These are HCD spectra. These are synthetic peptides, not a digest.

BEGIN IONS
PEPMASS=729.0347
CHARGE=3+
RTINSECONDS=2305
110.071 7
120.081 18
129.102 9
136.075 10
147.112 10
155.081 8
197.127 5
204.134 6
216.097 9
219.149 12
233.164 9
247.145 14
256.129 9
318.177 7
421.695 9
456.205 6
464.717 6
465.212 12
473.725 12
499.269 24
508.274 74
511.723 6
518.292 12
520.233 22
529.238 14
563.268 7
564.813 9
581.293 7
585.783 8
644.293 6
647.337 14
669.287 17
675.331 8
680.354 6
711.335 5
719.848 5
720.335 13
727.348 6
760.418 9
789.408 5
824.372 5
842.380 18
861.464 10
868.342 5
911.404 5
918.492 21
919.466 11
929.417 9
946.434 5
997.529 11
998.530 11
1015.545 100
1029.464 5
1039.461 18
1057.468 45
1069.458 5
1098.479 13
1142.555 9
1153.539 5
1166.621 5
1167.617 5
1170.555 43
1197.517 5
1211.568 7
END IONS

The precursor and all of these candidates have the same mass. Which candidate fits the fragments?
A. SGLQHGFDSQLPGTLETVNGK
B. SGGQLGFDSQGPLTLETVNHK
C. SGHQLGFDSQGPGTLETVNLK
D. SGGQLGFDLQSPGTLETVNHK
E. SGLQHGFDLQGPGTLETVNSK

Choose A, SGLQHGFDSQLPGTLETVNGK.

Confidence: 99%
Marked peaks: 110.071 = imm(H) | 120.081 = imm(F) | 129.102 = y1-18 | 147.112 = y1 | 155.081 = internal-PG | 204.134 = y2 | 216.097 = internal-SQ | 256.129 = internal-PGT | 318.177 = y3 | 421.695 = b8^2 | 456.205 = b9-18^2 | 465.212 = b9^2 | 499.269 = y10-18^2 | 508.274 = y10^2 | 518.292 = y5 | 520.233 = b10-18^2 | 529.238 = b10^2 | 563.268 = b6-17 | 564.813 = y11^2 | 585.783 = b11^2 | 647.337 = y6 | 727.348 = b7 | 760.418 = y7 | 824.372 = b8-18 | 842.380 = b8 | 861.464 = y8 | 911.404 = b9-18 | 918.492 = y9 | 929.417 = b9 | 997.529 = y10-18 | 998.530 = y10-17 | 1015.545 = y10 | 1039.461 = b10-18 | 1057.468 = b10 | 1142.555 = a11 | 1153.539 = b11-17 | 1170.555 = b11